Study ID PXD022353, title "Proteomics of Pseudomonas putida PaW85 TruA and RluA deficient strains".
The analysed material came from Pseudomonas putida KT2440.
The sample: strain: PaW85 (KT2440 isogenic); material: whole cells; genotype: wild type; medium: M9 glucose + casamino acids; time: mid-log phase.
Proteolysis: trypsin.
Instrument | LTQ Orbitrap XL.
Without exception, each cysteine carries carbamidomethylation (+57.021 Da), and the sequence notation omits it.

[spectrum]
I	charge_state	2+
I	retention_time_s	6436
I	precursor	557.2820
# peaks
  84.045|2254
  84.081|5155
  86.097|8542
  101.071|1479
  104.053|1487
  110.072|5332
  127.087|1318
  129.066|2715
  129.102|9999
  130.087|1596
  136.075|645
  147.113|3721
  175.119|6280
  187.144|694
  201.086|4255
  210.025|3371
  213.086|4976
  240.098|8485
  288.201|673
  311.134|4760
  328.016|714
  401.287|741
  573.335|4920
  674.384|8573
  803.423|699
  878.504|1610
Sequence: (pyro)-QQAETGDILR, 99%
Modifications: cyclisation to pyroglutamate on the N-terminus | Chemical formula: C46H76N14O18 | Intensity explained: 54% | Bond coverage: 7 of 9 | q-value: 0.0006 | Source protein: Transcription termination/antitermination protein NusA (nusA, Q88DV6) | Position in protein: 350-359 | Taxon: Pseudomonas putida | Observed mass: 1112.549 Da | Order taken from the database: Q1-Q2, G6-D7
Peak assignments:
y6 674.384
imm(L/I) 86.097
b2 240.098
y1 175.119
y5 573.335
b3 311.134
int. AE 201.086
a1 84.045
imm(Q) 101.071
y3 401.287
y7 803.423
y2 288.201